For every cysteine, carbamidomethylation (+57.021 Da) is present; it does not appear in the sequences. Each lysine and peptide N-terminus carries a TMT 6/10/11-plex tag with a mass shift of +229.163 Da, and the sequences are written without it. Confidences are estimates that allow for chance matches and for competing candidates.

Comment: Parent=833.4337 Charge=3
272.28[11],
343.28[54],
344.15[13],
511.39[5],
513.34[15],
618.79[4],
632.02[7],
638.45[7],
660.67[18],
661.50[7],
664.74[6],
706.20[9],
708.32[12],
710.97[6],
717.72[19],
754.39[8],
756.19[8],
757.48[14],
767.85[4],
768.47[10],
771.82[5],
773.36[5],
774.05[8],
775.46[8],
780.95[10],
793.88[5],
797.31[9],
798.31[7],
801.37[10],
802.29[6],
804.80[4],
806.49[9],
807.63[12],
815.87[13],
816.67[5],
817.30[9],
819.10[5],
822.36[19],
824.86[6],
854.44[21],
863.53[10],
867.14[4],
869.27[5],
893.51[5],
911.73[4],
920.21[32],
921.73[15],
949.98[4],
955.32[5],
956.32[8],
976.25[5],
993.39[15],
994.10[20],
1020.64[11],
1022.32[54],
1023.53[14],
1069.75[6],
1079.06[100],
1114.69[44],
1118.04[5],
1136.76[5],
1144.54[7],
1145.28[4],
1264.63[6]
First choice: SAGM[Oxidation]LESVDQFDSLLFGIAPR
Estimated confidence: fairly high, 90%
Chemical formula: C108[13C]4H177N26[15N]O35S
Monoisotopic mass: 2497.2726 Da
Precursor mass error: +2.7 ppm
Intensity explained: 32%
Cleavages seen: 8 of 20
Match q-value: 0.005
Protein: Narbonolide/10-deoxymethynolide synthase PikA1 (PAPYR_8948, A0ABQ8U9J5)
Order taken from the database: S1-V8, D9-F11, D12-L14, P20-R21
Peaks accounted for: 272.28 y2; 343.28 y3; 513.34 y5; 1020.64 b8; 706.20 b11++; 863.53 b14++; 920.21 b15++; 993.39 b16++; 1022.32 b17++; 754.39 b12-H2O++; 854.44 b14-H2O++; 1069.75 b18-H2O++; 806.49 a6; 893.51 a7

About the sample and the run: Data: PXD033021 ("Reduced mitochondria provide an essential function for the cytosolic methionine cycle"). The specimen is from Paratrimastix pyriformis. Sample conditions: material: cells; tmt channels: differential centrifugation subcellular fractions (LOPIT). Proteins were cut into peptides with trypsin. For these measurements the instrument was Orbitrap Fusion and fragmentation was done by CID. Fragment tolerance: 0.5 m/z.